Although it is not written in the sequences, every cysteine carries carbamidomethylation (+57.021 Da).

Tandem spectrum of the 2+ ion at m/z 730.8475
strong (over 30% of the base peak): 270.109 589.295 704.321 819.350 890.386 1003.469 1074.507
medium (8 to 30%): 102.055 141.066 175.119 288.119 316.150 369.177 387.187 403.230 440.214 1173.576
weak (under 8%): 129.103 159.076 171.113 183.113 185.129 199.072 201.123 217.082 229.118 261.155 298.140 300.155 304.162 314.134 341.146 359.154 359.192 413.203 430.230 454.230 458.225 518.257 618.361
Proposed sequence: ASEVALADDADVER
Confidence: confident, 99%
Mods: none | Chemical formula: C59H97N17O26 | Calculated mass: 1459.6791 Da | Precursor mass error: +0.9 ppm | Intensity explained: 95% | Protein: Proline--tRNA ligase (proS, A0A0B7H3D2) | Observed mass: 1459.680 Da | Order taken from the database: A1-S2
Fragment annotation: 102.055 E immonium, 141.066 b_2-H2O, 159.076 b_2, 171.113 VA internal, 175.119 y_1, 185.129 AL internal, 199.072 SE-H2O internal, 201.123 EV-CO internal, 217.082 SE internal, 229.118 EV internal, 270.109 b_3-H2O, 288.119 b_3, 298.140 SEV-H2O internal, 300.155 EVA internal, 304.162 y_2, 316.150 SEV internal, 359.192 a_4, 369.177 b_4-H2O, 387.187 b_4, 403.230 y_3, 430.230 a_5, 440.214 b_5-H2O, 458.225 b_5, 518.257 y_4, 589.295 y_5, 704.321 y_6, 819.350 y_7, 890.386 y_8, 1003.469 y_9, 1074.507 y_10, 1173.576 y_11

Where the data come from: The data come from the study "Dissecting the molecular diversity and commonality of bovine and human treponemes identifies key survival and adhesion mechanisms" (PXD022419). Conditions of this sample: organism: Treponema phagedenis; material: cell pellet. Digestion of the proteins employed trypsin. What were the spectra measured on? Q Exactive.